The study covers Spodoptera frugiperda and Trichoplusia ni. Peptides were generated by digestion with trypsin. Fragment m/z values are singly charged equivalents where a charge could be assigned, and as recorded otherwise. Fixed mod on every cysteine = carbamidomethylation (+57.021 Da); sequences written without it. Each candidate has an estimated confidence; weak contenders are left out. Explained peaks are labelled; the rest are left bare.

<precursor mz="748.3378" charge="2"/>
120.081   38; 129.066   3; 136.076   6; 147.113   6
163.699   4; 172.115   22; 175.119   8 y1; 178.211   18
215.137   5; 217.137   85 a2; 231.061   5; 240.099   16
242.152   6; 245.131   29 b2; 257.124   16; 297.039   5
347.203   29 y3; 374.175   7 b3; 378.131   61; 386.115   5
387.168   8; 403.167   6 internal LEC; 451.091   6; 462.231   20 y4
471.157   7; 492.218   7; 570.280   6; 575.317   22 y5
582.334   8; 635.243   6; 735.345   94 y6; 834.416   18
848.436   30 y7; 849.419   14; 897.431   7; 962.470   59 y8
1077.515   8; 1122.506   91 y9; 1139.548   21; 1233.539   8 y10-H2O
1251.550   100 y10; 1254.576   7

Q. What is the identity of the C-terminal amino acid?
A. R = arginine.

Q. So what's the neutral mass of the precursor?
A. 1494.661 Da, where the mass equals 2 times (m/z − 1.00728).

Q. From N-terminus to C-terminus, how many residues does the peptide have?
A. 12 residues long.

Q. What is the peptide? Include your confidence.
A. MLECNICLDTAR
How sure: 99%

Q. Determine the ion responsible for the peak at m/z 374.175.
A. mz=374.175; ion=b3; description=the first 3 residues (MLE), charge 1+

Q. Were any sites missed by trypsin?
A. Missed cleavages: none.

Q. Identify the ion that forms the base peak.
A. What appears at m/z 1251.550 is y10, namely the last 10 residues (ECNICLDTAR), charge 1+.